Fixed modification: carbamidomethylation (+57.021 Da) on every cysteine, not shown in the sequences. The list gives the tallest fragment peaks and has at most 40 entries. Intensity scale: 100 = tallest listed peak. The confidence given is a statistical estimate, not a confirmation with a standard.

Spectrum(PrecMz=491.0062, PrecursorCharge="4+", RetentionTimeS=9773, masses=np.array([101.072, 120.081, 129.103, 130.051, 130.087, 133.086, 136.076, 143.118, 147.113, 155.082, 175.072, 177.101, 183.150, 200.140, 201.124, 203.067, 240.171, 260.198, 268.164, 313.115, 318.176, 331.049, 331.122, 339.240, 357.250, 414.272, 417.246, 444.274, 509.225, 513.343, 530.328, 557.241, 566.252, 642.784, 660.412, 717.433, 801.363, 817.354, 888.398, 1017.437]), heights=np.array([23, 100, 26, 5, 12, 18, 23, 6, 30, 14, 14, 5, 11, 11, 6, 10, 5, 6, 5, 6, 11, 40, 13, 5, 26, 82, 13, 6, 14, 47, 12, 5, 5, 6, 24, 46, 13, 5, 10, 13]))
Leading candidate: DSQAQRMAENLGFVGPLK [very high]
Matched intensity: 75%
From protein: Succinate--CoA ligase [GDP-forming] subunit beta, mitochondrial (SUCLG2, Q96I99)
Precursor neutral mass: 1959.996 Da
Ion assignments: 101.072 [imm. Q], 120.081 [imm. F], 129.103 [y1-H2O], 130.087 [y1-NH3], 147.113 [y1], 155.082 [int(GP)], 175.072 [a2], 203.067 [b2], 260.198 [y2], 268.164 [int(GPL)], 313.115 [b3-H2O], 331.122 [b3], 339.240 [y3-H2O], 357.250 [y3], 414.272 [y4], 509.225 [b9++], 513.343 [y5], 557.241 [b10-H2O++], 566.252 [b10++], 642.784 [b12-NH3++], 660.412 [y6], 717.433 [y7], 817.354 [b7], 888.398 [b8], 1017.437 [b9]

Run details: The sample was taken from Homo sapiens. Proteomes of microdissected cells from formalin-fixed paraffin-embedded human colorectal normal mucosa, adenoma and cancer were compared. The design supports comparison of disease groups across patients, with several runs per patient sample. For digestion, trypsin was used. The fragmentation method was HCD.